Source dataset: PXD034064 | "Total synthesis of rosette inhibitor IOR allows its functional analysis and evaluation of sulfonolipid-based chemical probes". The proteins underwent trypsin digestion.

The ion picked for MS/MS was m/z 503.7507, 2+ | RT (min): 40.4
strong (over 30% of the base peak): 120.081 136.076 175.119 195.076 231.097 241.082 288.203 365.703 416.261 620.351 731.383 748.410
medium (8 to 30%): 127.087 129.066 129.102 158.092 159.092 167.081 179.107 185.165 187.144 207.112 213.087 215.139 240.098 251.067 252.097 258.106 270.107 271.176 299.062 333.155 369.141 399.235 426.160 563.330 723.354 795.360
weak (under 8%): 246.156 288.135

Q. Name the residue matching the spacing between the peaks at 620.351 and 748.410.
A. The gap is 128.059, which matches glutamine (Q), residue mass 128.059.

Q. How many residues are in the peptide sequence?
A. 8 residues in total.

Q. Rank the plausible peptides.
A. EEQGFQLR, probability 99%

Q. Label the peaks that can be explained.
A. y(1) (175.12); y(2) (288.20); y(3) (416.26); y(4) (563.33); y(5) (620.35); y(6) (748.41); y(1)-NH3 (158.09); y(2)-NH3 (271.18); y(3)-NH3 (399.24); y(6)-NH3 (731.38); b(2)-H2O (241.08); b(3)-H2O (369.14); b(4)-H2O (426.16); a(2) (231.10); int(EQ-H2O) (240.10); int(EQ) (258.11); int(QGF) (333.16); F immonium (120.08)

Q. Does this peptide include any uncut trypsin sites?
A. Zero.

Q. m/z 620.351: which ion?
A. At m/z 620.351 the ion is y(5), which denotes the last 5 residues (GFQLR), charge 1+.